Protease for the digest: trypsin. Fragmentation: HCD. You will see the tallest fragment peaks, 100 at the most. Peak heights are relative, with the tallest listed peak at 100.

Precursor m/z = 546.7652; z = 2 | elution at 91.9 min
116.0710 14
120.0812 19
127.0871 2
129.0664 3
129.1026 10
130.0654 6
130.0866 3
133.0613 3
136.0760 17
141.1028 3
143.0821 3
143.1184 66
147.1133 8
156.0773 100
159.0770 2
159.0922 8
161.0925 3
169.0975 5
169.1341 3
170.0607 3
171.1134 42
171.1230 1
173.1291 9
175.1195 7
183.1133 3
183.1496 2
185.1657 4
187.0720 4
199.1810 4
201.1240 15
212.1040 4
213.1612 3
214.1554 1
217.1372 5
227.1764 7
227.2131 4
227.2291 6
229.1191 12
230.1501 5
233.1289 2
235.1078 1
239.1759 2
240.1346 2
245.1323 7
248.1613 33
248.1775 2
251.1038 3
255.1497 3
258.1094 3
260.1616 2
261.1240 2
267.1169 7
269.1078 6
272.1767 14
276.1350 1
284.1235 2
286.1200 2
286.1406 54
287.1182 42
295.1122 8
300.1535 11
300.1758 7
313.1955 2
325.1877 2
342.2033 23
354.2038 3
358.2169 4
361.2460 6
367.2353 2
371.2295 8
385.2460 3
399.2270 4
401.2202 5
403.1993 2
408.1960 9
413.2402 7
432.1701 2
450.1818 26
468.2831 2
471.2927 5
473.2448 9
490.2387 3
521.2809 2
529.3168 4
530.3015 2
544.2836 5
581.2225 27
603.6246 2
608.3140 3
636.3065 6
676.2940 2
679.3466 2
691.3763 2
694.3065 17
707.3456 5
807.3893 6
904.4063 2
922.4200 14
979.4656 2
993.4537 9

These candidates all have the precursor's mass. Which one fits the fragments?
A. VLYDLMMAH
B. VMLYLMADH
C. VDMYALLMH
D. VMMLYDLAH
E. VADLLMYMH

VADLLMYMH, choice E.

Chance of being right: 0.99
Fragment annotation: y1 (156.0773), y2 (287.1182), y3 (450.1818), y4 (581.2225), y5 (694.3065), y6 (807.3893), y7 (922.4200), y8 (993.4537), b2 (171.1134), b3 (286.1406), b4 (399.2270), y2-H2O (269.1078), y3-H2O (432.1701), y7-H2O (904.4063), a2 (143.1184), a4 (371.2295), internal AD-CO (159.0770), internal AD (187.0720), internal LL-CO (199.1810), internal DL-CO (201.1240), internal LM-CO (217.1372), internal LL (227.1764), internal DL (229.1191), internal LM (245.1323), internal MY-CO (267.1169), internal MY (295.1122), internal DLL (342.2033), internal LLM (358.2169), internal LMY (408.1960), internal ADLL (413.2402), internal DLLM (473.2448), internal LLMY (521.2809), Y immonium (136.0760)